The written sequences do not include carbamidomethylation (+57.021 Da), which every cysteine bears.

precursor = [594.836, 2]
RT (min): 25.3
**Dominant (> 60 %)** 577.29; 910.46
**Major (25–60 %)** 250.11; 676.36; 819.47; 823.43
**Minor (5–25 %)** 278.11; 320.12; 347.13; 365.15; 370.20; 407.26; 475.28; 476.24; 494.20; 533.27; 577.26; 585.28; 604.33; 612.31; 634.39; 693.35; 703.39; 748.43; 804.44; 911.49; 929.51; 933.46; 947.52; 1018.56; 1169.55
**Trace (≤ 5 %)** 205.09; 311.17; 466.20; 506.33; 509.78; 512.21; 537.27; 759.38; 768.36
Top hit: VAAQANGAVFIK
Posterior probability: 0.99
Formula: C54H89N15O15; Bonds covered: 8 of 11; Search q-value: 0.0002
Matched peaks:
ion	m/z
y3	407.26
y4	506.33
y10(2+)	509.78
b7	612.31
y6	634.39
y7	748.43
y8	819.47
y9	947.52
y10	1018.56

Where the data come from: Digestion enzyme: trypsin.